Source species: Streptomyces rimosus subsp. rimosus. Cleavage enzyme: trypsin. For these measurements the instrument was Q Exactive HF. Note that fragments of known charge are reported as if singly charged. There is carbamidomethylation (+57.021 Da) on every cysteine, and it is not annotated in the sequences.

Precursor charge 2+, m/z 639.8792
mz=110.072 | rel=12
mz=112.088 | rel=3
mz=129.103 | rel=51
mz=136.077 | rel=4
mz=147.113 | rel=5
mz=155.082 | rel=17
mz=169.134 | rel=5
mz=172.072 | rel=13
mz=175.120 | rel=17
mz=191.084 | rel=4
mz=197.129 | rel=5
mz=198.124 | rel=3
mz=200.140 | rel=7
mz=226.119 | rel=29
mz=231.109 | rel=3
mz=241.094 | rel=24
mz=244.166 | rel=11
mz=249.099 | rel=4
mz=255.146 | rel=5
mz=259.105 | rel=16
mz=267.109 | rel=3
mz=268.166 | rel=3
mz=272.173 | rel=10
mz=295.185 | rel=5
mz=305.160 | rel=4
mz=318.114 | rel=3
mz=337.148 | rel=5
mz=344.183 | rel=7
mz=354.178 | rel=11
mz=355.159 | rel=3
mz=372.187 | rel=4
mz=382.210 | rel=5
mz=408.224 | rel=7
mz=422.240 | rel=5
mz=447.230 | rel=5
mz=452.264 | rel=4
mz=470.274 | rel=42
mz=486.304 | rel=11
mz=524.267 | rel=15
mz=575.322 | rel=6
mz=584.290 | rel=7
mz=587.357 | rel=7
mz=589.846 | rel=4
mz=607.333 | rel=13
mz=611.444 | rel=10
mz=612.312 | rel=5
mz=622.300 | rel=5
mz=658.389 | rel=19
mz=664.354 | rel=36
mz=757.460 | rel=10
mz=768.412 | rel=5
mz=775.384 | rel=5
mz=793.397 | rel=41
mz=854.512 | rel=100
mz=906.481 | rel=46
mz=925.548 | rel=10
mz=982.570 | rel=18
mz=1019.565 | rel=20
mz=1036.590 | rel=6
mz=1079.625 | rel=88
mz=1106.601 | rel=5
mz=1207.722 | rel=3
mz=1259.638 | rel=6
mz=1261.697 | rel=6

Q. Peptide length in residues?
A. 13 residues.

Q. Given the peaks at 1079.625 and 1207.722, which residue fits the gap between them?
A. The gap is 128.097, which matches lysine (K), residue mass 128.095.

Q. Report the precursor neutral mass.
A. Take the m/z, subtract 1.00728, multiply what remains by 2, and you get 1277.744 Da.

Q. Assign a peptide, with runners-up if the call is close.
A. AKPGAPVATPITR (99%)

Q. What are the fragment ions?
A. 854.512 = y8, 1079.625 = y11, 226.119 = PGA internal, 658.389 = y6, 982.570 = y10, 175.120 = y1, 486.304 = y4, 925.548 = y9, 757.460 = y7, 200.140 = b2, 587.357 = y5, 408.224 = b5-NH3, 422.240 = PGAPV internal, 112.088 = imm. R-NH3, 1207.722 = y12, 268.166 = APV internal